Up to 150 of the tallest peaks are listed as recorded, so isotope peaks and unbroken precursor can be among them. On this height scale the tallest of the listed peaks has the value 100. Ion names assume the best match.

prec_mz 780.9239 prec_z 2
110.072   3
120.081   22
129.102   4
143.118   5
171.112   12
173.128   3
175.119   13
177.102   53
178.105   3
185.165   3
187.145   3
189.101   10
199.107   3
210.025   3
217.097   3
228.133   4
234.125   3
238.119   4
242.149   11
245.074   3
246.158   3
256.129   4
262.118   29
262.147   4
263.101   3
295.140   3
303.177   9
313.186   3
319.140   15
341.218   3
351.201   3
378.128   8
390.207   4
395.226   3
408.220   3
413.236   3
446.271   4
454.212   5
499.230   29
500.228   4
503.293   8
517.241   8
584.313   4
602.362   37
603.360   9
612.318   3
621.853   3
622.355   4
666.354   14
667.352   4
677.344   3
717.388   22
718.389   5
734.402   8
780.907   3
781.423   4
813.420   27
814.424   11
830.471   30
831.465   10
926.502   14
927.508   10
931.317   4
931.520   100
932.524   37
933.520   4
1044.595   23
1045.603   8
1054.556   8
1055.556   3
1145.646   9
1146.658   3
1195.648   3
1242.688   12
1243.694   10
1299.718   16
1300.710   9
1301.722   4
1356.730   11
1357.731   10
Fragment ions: 175.119 is y1 +R | 246.158 is y2 +A | 446.271 is y4 +TV | 602.362 is y6 +GV | 717.388 is y7 +D | 830.471 is y8 +L | 931.520 is y9 +T | 1044.595 is y10 +I | 1145.646 is y11 +T | 1242.688 is y12 +P | 621.853 is y12(2+) | 1299.718 is y13 +G | 1356.730 is y14 +G | 262.118 is b2 +(cam)-FG | 319.140 is b3 +G | 517.241 is b5 +PT | 499.230 is b5-H2O | 612.318 is b6-H2O | 177.102 is a1 | 234.125 is a2 | 143.118 is internal VA-CO | 171.112 is internal VA | 199.107 is internal PT | 238.119 is internal GPT-H2O | 256.129 is internal GPT | 413.236 is internal PTIT | 120.081 is imm(F) | 178.105 is a1 isotope | 603.360 is y6 isotope | 622.355 is y12(2+) isotope | 718.389 is y7 isotope | 932.524 is y9 isotope | 933.520 is y9 2nd isotope | 1045.603 is y10 isotope | 1146.658 is y11 isotope | 1243.694 is y12 isotope | 1357.731 is y14 isotope
Proposed peptides:
  (cam)-FGGPTITLDGVTVAR [good]
Chemical formula: C69H113N19O22 | Monoisotopic mass: 1559.8308 Da | Error: +1.6 ppm | Intensity explained: 69% | Backbone bonds with an ion: 12 of 14 | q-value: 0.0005 | Protein match: Chaperonin GroEL (groEL, A0A9R0U687) | Residues: 43-57 | Protein's organism: Amycolatopsis mediterranei | Observed mass: 1559.833 Da | Order not shown by the fragments: G10-V11, T12-V13

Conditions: Sampled organism(s): Amycolatopsis mediterranei S699. Experimental condition: material: cells. Digest: trypsin. The spectra were recorded on Q Exactive.